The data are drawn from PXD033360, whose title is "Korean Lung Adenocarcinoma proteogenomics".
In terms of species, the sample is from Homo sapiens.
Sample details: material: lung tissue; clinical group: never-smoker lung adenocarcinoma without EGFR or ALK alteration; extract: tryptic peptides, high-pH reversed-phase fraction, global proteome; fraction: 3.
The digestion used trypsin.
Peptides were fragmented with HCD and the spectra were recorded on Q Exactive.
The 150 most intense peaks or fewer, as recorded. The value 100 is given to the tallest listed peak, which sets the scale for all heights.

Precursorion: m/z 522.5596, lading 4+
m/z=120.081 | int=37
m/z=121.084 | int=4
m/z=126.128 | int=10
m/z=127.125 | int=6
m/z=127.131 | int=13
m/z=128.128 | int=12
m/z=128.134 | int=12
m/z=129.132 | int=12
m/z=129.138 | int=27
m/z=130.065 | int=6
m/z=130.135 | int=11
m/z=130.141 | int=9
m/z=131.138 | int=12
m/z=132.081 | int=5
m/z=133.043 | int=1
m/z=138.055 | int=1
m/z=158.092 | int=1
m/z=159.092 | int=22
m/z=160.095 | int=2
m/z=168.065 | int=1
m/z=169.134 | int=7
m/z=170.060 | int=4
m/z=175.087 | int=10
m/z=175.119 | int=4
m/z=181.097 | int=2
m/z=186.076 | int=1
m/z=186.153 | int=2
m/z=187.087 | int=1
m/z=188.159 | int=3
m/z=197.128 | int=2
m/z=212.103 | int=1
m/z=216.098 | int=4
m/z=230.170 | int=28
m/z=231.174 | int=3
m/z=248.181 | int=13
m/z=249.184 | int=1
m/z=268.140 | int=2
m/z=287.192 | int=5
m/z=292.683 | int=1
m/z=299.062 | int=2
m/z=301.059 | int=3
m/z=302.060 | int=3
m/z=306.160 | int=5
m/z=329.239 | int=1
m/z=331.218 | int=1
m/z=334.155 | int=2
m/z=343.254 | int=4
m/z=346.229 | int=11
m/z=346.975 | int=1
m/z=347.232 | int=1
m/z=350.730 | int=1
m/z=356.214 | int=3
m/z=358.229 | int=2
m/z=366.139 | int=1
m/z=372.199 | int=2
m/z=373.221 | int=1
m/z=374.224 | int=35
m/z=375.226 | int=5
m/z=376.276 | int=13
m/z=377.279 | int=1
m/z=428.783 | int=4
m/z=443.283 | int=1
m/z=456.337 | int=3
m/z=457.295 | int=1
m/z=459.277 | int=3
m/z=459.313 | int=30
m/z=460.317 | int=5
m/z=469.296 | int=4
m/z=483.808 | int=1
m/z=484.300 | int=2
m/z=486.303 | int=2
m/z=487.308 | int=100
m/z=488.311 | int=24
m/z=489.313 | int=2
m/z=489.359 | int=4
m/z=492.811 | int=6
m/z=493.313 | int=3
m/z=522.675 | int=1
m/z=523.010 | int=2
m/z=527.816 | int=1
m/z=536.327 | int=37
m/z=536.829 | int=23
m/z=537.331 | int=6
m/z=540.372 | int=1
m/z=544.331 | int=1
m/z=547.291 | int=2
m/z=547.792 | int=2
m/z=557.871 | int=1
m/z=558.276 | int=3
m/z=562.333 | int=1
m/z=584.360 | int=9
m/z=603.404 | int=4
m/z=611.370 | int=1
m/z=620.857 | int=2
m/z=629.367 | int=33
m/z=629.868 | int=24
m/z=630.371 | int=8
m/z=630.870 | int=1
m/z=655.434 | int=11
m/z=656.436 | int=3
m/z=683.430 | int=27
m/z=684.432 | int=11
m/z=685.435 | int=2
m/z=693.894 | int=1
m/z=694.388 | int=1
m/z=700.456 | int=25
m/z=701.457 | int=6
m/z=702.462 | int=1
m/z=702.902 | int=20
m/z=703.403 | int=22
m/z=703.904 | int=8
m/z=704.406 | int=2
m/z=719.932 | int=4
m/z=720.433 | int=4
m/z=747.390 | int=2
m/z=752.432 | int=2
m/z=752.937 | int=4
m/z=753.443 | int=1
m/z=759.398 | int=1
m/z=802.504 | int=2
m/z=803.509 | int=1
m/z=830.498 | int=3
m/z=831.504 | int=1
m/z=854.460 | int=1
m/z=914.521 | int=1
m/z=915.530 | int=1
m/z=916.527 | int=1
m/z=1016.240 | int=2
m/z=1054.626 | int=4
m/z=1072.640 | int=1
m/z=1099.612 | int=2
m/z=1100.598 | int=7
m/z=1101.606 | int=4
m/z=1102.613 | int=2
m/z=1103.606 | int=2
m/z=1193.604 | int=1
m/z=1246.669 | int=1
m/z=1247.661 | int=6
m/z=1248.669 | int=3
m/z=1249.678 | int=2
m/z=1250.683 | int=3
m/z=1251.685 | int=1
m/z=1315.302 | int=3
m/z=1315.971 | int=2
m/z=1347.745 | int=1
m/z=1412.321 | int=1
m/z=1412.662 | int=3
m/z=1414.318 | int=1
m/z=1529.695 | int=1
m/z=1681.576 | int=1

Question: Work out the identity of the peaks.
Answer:
| m/z | ion |
|---|---|
| 376.276 | y1 |
| 489.359 | y2 |
| 603.404 | y3 |
| 700.456 | y4 |
| 350.730 | y4^2+ |
| 428.783 | y5^2+ |
| 492.811 | y6^2+ |
| 536.327 | y7^2+ |
| 629.367 | y8^2+ |
| 702.902 | y9^2+ |
| 752.432 | y10^2+ |
| 287.192 | b1 |
| 374.224 | b2 |
| 487.308 | b3 |
| 584.360 | b4 |
| 683.430 | b5 |
| 830.498 | b6 |
| 1103.606 | b8 |
| 484.300 | y6-NH3^2+ |
| 1054.626 | y7-NH3 |
| 527.816 | y7-NH3^2+ |
| 620.857 | y8-NH3^2+ |
| 693.894 | y9-H2O^2+ |
| 356.214 | b2-H2O |
| 469.296 | b3-H2O |
| 346.229 | a2 |
| 459.313 | a3 |
| 655.434 | a5 |
| 802.504 | a6 |
| 169.134 | internal PV-CO |
| 197.128 | internal PV |
| 212.103 | internal PN |
| 216.098 | internal SQ |
| 306.160 | internal FW-CO |
| 334.155 | internal FW |
| 372.199 | internal SQR |
| 558.276 | internal WSQR |
| 120.081 | Imm-F |
| 159.092 | Imm-W |
| 230.170 | tag ion |
| 126.128 | tag reporter |
| 127.125 | tag reporter |
| 127.131 | tag reporter |
| 128.128 | tag reporter |
| 128.134 | tag reporter |
| 129.132 | tag reporter |
| 129.138 | tag reporter |
| 130.135 | tag reporter |
| 130.141 | tag reporter |
| 131.138 | tag reporter |
| 121.084 | Imm-F 13C |
| 160.095 | Imm-W 13C |
| 231.174 | tag ion 13C |
| 347.232 | a2 13C |
| 375.226 | b2 13C |
| 377.279 | y1 13C |
| 460.317 | a3 13C |
| 488.311 | b3 13C |
| 489.313 | b3 13C2 |
| 493.313 | y6^2+ 13C |
| 536.829 | y7^2+ 13C |
| 537.331 | y7^2+ 13C2 |
| 629.868 | y8^2+ 13C |
| 630.371 | y8^2+ 13C2 |
| 630.870 | y8^2+ 13C3 |
| 656.436 | a5 13C |
| 684.432 | b5 13C |
| 685.435 | b5 13C2 |
| 701.457 | y4 13C |
| 702.462 | y4 13C2 |
| 703.403 | y9^2+ 13C |
| 703.904 | y9^2+ 13C2 |
| 704.406 | y9^2+ 13C3 |
| 803.509 | a6 13C |
| 831.504 | b6 13C |

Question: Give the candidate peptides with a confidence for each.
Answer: [TMT6plex]-GSIPVFWSQRPNLK[TMT6plex]
Estimated confidence: 0.99

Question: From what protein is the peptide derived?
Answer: Phosphatidylinositol-3-phosphatase SAC1 (SACM1L, Q9NTJ5), residues 258 to 271.